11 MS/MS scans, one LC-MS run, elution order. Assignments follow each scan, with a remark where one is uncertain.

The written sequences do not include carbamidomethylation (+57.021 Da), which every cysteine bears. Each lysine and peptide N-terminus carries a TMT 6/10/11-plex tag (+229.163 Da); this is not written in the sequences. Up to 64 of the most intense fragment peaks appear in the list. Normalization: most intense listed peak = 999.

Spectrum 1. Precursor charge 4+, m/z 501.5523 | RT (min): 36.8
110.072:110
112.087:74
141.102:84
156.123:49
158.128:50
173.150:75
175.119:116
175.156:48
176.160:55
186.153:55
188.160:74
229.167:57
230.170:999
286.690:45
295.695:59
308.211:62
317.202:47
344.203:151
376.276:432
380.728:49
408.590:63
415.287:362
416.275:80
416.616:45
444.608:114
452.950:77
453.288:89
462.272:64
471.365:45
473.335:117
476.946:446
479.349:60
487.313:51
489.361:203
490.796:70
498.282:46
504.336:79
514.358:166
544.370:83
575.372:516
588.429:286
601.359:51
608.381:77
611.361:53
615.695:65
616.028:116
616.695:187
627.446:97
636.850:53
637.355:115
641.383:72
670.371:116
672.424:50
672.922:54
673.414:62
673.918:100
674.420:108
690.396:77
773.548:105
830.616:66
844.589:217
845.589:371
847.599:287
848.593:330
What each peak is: 376.276 = y1; 504.336 = y2; 575.372 = y3; 690.396 = y4; 608.381 = y7²⁺; 317.202 = b1; 416.275 = b2; 286.690 = b3²⁺; 344.203 = b4²⁺; 476.946 = b9³⁺; 487.313 = y2-NH3; 670.371 = b4-NH3; 641.383 = int PAKN(deam); 112.087 = imm(R-NH3); 230.170 = tag ion
ID: SVRDTPAKN(deam)AQK (very strong)
Explained intensity: 38%
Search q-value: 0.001
Stretches of unproven order: P6-K8

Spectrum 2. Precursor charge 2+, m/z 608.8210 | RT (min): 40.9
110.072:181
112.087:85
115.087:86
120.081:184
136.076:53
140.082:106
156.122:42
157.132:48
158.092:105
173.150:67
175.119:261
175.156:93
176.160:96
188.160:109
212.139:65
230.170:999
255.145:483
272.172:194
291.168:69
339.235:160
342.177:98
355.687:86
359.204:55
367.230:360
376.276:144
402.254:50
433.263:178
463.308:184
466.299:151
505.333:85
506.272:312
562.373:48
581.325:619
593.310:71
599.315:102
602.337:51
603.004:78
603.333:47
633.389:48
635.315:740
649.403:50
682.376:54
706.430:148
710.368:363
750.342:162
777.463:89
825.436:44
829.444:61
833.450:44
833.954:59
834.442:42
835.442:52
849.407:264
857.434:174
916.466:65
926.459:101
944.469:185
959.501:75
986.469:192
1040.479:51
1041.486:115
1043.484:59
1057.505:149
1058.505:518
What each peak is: 175.119 = y1; 272.172 = y2; 359.204 = y3; 506.272 = y4; 635.315 = y5; 750.342 = y6; 849.407 = y7; 367.230 = b1; 466.299 = b2; 581.325 = b3; 710.368 = b4; 355.687 = b4²⁺; 857.434 = b5; 944.469 = b6; 158.092 = y1-NH3; 255.145 = y2-NH3; 342.177 = y3-NH3; 926.459 = b6-H2O; 339.235 = a1; 682.376 = a4; 829.444 = a5; 599.315 = p-H2O²⁺; 110.072 = imm(H); 112.087 = imm(R-NH3); 120.081 = imm(F); 230.170 = tag ion
ID: HVDEFSPR as its M+1 isotope (very strong)
Explained intensity: 65%
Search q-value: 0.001
Stretches of unproven order: none

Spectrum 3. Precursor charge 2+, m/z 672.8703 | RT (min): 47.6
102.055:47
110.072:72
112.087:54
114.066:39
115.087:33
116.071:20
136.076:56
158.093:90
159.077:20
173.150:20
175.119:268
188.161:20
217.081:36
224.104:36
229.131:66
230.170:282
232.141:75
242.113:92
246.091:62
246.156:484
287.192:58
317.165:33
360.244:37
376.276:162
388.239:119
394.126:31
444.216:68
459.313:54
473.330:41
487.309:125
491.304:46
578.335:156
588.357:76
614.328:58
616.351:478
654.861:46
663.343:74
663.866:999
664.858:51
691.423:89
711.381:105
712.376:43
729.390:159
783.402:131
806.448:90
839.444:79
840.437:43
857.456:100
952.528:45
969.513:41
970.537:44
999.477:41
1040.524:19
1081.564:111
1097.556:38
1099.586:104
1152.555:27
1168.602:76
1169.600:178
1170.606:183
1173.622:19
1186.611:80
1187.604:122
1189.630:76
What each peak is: no ion series assigned
ID: unknown

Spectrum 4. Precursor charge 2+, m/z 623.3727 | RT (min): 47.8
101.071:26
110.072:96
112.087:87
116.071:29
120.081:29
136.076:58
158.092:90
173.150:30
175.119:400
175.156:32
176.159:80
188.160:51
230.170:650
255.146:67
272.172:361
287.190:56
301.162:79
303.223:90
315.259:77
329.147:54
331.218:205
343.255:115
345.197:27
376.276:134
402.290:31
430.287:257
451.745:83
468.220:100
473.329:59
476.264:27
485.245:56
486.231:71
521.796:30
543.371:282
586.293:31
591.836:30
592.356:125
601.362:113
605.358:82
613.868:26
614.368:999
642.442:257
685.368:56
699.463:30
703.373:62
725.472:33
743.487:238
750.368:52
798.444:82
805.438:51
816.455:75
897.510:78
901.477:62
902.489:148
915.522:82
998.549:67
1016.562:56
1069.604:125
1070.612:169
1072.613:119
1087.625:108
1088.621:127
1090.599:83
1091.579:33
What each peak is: 175.119 = y1; 703.373 = y6; 816.455 = y7; 915.522 = y8; 331.218 = b1; 430.287 = b2; 543.371 = b3; 642.442 = b4; 743.487 = b5; 158.092 = y1-NH3; 485.245 = y4-H2O; 486.231 = y4-NH3; 586.293 = y5-H2O; 685.368 = y6-H2O; 798.444 = y7-H2O; 897.510 = y8-H2O; 725.472 = b5-H2O; 303.223 = a1; 402.290 = a2; 614.368 = p-H2O²⁺; 329.147 = int P(ox)SQ; 101.071 = imm(Q); 112.087 = imm(R-NH3); 230.170 = tag ion
ID: TVIVTP(ox)SQR (moderate)

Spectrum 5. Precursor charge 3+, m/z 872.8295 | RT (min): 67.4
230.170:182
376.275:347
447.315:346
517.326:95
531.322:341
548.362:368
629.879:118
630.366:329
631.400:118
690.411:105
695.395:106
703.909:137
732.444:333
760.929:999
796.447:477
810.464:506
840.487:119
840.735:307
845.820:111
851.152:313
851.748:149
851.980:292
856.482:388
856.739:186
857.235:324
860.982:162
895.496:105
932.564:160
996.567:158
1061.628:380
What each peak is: 376.275 = y1; 447.315 = y2; 548.362 = y3; 695.395 = y4; 796.447 = y5; 996.567 = y7; 1061.628 = b7; 531.322 = b7²⁺; 630.366 = b9²⁺; 703.909 = b10²⁺; 760.929 = b11²⁺; 810.464 = b12²⁺; 860.982 = b13²⁺; 631.400 = y4-CH4SO; 732.444 = y5-CH4SO; 932.564 = y7-CH4SO; 851.980 = b13-H2O²⁺; 230.170 = tag ion
ID: TKSTGGAPTFNVTVTM(ox)TAK as its M+1 isotope (very strong)
Explained intensity: 71%
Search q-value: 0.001
Stretches of unproven order: T1-A7, P8-T9

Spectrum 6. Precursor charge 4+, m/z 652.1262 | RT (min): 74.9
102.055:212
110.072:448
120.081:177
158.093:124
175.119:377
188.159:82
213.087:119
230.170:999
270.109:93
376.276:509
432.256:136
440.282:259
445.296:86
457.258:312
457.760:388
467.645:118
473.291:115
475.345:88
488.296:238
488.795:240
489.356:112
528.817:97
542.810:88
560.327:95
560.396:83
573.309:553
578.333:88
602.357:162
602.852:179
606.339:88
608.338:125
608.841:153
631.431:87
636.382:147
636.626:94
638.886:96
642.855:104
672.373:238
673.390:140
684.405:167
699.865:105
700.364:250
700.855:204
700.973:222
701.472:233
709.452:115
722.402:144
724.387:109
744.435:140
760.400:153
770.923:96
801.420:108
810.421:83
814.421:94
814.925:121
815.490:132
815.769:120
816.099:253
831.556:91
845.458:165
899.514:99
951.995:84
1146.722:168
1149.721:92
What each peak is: 175.119 = y1; 467.645 = y8³⁺; 573.309 = b3; 672.373 = b4; 801.420 = b5; 158.093 = y1-NH3; 102.055 = imm(E); 120.081 = imm(F); 230.170 = tag ion
ID: DLDVEGTDEPIFGKKPR as its M+2 isotope (weak)

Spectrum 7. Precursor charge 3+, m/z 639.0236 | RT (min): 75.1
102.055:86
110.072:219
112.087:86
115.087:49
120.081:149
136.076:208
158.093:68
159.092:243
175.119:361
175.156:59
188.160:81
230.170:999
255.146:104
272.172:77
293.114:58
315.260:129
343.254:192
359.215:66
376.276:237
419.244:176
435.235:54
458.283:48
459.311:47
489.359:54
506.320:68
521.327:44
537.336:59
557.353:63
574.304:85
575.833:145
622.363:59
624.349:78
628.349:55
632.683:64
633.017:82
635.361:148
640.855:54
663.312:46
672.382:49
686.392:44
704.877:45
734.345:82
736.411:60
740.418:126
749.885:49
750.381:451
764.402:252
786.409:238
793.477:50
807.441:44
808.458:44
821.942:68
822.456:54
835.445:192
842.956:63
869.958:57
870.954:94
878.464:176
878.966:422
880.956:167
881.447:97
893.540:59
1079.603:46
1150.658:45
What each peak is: 175.119 = y1; 272.172 = y2; 435.235 = y3; 893.540 = y5; 1150.658 = y7; 575.833 = y7²⁺; 704.877 = y9²⁺; 786.409 = y10²⁺; 343.254 = b1; 506.320 = b2; 635.361 = b3; 764.402 = b4; 835.445 = b5; 740.418 = b8²⁺; 821.942 = b9²⁺; 158.093 = y1-NH3; 255.146 = y2-NH3; 315.260 = a1; 736.411 = a4; 807.441 = a5; 632.683 = p-H2O³⁺; 633.017 = p-NH3³⁺; 808.458 = int WTKY; 102.055 = imm(E); 112.087 = imm(R-NH3); 136.076 = imm(Y); 159.092 = imm(W); 230.170 = tag ion
ID: IYEEAWTKYPR as its M+1 isotope (very strong)
Explained intensity: 54%
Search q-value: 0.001
Stretches of unproven order: T7-K8

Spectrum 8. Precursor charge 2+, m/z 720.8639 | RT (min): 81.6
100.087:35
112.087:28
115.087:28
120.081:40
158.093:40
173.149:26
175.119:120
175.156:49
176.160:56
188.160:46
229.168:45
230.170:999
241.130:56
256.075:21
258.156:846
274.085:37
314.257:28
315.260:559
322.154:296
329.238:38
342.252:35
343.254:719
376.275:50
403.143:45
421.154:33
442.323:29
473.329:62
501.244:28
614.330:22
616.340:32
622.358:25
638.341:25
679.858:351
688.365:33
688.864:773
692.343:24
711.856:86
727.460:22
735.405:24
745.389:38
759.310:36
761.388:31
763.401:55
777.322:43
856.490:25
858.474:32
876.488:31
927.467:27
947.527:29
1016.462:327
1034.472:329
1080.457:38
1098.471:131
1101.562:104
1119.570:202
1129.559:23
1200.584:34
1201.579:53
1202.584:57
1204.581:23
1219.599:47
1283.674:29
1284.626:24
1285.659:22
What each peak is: 175.119 = y1; 322.154 = y2; 1098.471 = y9; 343.254 = b1; 763.401 = b4; 876.488 = b5; 947.527 = b6; 1119.570 = b8; 158.093 = y1-NH3; 258.156 = y2-CH4SO; 501.244 = y5-CH4SO; 614.330 = y6-CH4SO; 1034.472 = y9-CH4SO; 1080.457 = y9-H2O; 745.389 = b4-H2O; 858.474 = b5-H2O; 1101.562 = b8-H2O; 315.260 = a1; 735.405 = a4; 688.864 = p-CH4SO²⁺; 711.856 = p-H2O²⁺; 421.154 = int P(ox)CF; 112.087 = imm(R-NH3); 120.081 = imm(F); 230.170 = tag ion
ID: IP(ox)CFLAGDM(ox)R (moderate)

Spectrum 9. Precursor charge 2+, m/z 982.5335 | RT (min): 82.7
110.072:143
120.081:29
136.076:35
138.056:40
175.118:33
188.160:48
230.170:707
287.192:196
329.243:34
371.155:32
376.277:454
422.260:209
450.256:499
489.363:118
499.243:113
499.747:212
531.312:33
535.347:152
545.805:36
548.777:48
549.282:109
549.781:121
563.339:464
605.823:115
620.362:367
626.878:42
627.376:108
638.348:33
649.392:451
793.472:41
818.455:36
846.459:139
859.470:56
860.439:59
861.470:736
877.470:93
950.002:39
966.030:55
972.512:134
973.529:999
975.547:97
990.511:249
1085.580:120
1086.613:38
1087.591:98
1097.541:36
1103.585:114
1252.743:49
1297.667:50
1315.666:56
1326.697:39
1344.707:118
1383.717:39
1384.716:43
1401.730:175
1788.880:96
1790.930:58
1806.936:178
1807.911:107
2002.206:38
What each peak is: no ion series assigned
ID: unknown

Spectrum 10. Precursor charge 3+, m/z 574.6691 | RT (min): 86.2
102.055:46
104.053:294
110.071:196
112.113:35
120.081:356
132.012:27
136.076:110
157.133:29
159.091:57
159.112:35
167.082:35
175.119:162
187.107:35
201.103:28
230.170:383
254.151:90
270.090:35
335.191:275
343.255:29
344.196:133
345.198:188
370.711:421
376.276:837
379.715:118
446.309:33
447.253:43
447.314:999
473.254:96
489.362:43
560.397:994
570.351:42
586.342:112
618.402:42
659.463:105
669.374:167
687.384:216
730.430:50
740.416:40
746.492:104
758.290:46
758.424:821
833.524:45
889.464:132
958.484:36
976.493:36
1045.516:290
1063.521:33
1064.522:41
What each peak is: 376.276 = y1; 447.314 = y2; 560.397 = y3; 659.463 = y4; 746.492 = y5; 833.524 = y6; 345.198 = b1; 473.254 = b2; 586.342 = b3; 687.384 = b4; 758.424 = b5; 889.464 = b6; 976.493 = b7; 1063.521 = b8; 669.374 = b4-H2O; 740.416 = b5-H2O; 958.484 = b7-H2O; 1045.516 = b8-H2O; 730.430 = a5; 159.112 = int SV-CO; 187.107 = int SV; 104.053 = imm(M); 230.170 = tag ion; 1064.522 = b8 M+1
ID: N(deam)QLTAMSSVLAK (very strong)
Explained intensity: 71%
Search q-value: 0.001
Stretches of unproven order: none

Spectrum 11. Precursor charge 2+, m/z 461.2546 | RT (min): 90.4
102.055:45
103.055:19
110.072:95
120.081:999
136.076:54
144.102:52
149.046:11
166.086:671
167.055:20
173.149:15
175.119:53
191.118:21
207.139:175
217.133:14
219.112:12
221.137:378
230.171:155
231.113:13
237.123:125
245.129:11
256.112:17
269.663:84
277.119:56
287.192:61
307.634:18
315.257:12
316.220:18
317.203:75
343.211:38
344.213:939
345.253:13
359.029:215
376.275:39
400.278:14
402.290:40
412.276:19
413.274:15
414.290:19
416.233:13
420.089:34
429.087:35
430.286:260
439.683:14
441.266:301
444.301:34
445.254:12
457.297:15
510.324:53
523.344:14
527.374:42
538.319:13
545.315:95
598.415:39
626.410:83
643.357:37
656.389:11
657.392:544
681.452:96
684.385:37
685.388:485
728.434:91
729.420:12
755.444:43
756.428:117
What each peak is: 166.086 = y1; 237.123 = y2; 287.192 = b1; 344.213 = b2; 441.266 = b3; 538.319 = b4; 685.388 = b5; 756.428 = b6; 219.112 = y2-H2O; 316.220 = a2; 413.274 = a3; 510.324 = a4; 657.392 = a5; 728.434 = a6; 217.133 = int PF-CO; 245.129 = int PF; 120.081 = imm(F); 230.171 = tag ion
ID: GGPPFAF (very strong)
Explained intensity: 65%
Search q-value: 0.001
Peptide ends: one end was not made by the enzyme
Stretches of unproven order: none

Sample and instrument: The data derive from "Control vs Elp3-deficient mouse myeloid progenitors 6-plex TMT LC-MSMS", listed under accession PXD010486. The sample was sourced from Mus musculus. The study asks how loss of the tRNA-modifying Elongator subunit Elp3 changes the proteome of mouse bone marrow myeloid progenitors. Three pooled control (Elp3fl/fl) and three Elp3-deficient (Elp3fl/fl vav-iCre) samples were labelled with TMT 6-plex, combined and analysed together. Sample conditions: material: bone marrow myeloid progenitor cells (Lineage- Sca1- Kit+); genotypes mixed: control (Elp3 floxed) and Elp3-deficient (Elp3 floxed vav-iCre), 3 each. Peptides were generated by digestion with trypsin. The measurements were made on Q Exactive.